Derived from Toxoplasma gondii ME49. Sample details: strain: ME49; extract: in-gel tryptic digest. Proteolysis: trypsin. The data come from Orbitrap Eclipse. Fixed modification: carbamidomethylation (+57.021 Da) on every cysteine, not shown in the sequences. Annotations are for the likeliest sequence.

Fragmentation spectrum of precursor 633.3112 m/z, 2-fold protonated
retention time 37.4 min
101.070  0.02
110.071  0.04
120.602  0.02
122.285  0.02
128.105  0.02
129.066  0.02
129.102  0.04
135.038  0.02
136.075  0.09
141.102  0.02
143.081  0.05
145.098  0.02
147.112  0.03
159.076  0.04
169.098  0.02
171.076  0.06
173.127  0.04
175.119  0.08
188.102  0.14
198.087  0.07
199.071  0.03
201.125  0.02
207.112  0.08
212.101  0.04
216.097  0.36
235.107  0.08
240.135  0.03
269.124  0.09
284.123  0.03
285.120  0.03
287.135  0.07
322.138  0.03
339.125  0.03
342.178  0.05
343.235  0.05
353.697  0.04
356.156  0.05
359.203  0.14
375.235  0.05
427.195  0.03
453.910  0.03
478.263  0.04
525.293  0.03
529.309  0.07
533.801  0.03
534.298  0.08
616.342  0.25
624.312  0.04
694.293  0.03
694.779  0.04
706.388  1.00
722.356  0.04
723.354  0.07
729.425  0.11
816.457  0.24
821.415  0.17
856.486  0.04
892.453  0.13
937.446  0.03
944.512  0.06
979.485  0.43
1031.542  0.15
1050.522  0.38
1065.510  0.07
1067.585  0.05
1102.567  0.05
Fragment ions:
175.12	y1
375.24	y3
706.39	y6
353.70	y6^2
821.42	y7
892.45	y8
979.49	y9
1050.52	y10
216.10	b2
287.14	b3
198.09	b2-18
199.07	b2-17
269.12	b3-18
356.16	b4-18
427.20	b5-18
188.10	a2
159.08	internal-AS
173.13	internal-SL-28
201.13	internal-SL
207.11	internal-YA-28
235.11	internal-YA
284.12	internal-ADP
322.14	internal-YAS
136.08	immonium Y
Leading candidate: NTASADPYASLR
Probability correct: 99%
Chemical formula: C53H84N16O20
Monoisotopic mass: 1264.6048 Da
Explained intensity: 60%
From protein: SAC3/GANP family protein (TGME49_259990, A0A125YQJ8)
Residues: 502-513
Taxon: Toxoplasma gondii
Measured neutral mass: 1264.608 Da
Order not shown by the fragments: N1-T2, P7-A9, S10-L11